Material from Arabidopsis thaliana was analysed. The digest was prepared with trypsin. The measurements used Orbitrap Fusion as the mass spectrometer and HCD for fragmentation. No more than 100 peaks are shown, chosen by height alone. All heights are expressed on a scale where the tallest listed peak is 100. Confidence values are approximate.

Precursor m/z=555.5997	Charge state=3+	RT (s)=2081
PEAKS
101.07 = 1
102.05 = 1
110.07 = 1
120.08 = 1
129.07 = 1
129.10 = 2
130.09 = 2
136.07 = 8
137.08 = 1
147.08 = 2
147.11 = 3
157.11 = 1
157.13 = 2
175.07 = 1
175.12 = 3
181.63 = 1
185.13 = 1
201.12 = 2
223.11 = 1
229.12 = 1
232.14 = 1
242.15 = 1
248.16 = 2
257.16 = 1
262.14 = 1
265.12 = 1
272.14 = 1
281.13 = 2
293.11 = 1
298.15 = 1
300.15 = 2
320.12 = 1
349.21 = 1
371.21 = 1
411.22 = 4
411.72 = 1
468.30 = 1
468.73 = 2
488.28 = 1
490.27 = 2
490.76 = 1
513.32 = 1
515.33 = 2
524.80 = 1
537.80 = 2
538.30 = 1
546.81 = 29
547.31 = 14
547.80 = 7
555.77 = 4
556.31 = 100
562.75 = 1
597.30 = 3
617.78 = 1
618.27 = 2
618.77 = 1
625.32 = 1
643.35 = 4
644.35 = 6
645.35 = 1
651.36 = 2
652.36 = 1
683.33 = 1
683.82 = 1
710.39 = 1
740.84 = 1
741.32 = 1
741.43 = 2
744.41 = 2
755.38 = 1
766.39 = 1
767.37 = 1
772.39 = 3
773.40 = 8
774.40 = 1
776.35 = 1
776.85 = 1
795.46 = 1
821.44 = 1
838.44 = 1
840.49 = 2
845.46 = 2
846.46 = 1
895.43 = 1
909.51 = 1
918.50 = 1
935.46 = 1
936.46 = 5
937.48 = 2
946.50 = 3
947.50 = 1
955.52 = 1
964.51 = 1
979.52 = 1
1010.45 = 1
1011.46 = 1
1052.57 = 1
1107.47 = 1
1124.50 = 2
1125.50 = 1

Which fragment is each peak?
- imm Q, 101.07
- imm E, 102.05
- y1-H2O, 129.10
- y1-NH3, 130.09
- imm Y, 136.07
- imm Y+i, 137.08
- y1, 147.11
- a2, 157.13
- b2, 185.13
- b3, 300.15
- y9^2, 562.75
- y10-H2O^2, 617.78
- y10-NH3^2, 618.27
- y10-NH3^2+i, 618.77
- y5, 651.36
- y5+i, 652.36
- y11^2, 683.33
- y12^2, 740.84
- y6, 766.39
- y13^2, 776.35
- y13^2+i, 776.85
- y7, 895.43
- y8, 1010.45
- y8+i, 1011.46
- y9-NH3, 1107.47
- y9, 1124.50
- y9+i, 1125.50

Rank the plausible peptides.
LADLQNDEDNAYRK
Posterior probability: 99%

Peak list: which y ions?
y1, y5, y6, y7, y8, y9, y11, y12 and y13.

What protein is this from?
Small ribosomal subunit protein eS1y (RPS3AB, Q42262), residues 70 to 83.